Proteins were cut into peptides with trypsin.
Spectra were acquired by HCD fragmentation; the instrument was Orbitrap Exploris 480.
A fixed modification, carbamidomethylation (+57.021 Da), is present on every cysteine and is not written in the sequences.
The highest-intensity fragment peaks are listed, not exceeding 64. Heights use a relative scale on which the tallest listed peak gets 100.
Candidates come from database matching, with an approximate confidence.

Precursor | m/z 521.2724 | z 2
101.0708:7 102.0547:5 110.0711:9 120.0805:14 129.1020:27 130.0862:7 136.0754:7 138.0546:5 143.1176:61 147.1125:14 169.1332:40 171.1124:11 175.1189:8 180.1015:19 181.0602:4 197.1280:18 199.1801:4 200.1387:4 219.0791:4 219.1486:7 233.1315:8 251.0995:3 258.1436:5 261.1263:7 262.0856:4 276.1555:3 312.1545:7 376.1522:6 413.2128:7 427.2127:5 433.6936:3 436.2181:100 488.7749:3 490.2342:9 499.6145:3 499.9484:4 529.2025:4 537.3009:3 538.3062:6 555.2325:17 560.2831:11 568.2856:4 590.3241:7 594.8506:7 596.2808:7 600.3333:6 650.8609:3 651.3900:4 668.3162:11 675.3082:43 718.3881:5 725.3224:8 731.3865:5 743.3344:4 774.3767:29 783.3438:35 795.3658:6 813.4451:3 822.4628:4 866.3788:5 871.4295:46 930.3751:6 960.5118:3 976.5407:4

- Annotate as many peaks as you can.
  [(436.2181, "y7^2"), (143.1176, "a2"), (871.4295, "y7"), (675.3082, "y5"), (169.1332, "int. PV-CO"), (774.3767, "y6"), (129.1020, "y1-H2O"), (197.1280, "int. PV"), (147.1125, "y1"), (120.0805, "imm(F)"), (560.2831, "y4"), (171.1124, "b2"), (110.0711, "imm(H)"), (725.3224, "int. PVDFHE"), (596.2808, "int. PVDFH"), (130.0862, "y1-NH3"), (312.1545, "int. PVD"), (413.2128, "y3"), (258.1436, "y2-H2O"), (102.0547, "imm(E)"), (427.2127, "y7-H2O^2"), (529.2025, "int. DFHE"), (276.1555, "y2")]

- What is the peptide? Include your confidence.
  GIPVDFHEK (0.99)
Apparently also in the isolation window: LM(ox)DIGCYR (2+), giving y1 175.1189, b2 261.1263, b3 376.1522, y4 555.2325, y5 668.3162, y6 783.3438, y7 930.3751